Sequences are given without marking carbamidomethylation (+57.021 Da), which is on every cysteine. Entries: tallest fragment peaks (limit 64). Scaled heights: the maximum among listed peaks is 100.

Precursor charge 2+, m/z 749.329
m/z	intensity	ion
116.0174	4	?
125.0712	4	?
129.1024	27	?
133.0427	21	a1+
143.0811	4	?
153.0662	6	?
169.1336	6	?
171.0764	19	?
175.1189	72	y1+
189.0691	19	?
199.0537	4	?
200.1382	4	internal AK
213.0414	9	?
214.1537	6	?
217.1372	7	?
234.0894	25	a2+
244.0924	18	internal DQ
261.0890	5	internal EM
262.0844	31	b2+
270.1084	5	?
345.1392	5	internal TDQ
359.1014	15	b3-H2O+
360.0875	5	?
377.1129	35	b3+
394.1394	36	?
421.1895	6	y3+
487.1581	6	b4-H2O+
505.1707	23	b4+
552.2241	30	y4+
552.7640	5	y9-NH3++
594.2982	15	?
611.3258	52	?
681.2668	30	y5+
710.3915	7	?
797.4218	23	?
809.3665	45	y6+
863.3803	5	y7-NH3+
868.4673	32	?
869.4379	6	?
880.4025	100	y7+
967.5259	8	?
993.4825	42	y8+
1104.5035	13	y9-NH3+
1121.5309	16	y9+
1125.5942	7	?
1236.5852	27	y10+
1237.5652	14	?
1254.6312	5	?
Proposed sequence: CTDQIAKEMMDR
Probability correct: 99%
Explained intensity: 64%; Bonds covered: 9 of 11
Probably mixed in: IMEGTVASVPPQGGR (2+, m/z 749.89): y6+ = 611.3258 | y7+ = 710.3915 | y8+ = 797.4218 | y9+ = 868.4673 | y10+ = 967.5259 | y12+ = 1125.5942

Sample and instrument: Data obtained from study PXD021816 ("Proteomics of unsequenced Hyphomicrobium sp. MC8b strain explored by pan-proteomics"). The origin of the sample is Hyphomicrobium sp. MC8b. Experimental condition: strain: MC8b; material: cells; medium: mineral minimal medium; time: exponential phase; genome: PRJEB40967. The digesting enzyme was trypsin. Tandem mass spectra were obtained on Q Exactive HF.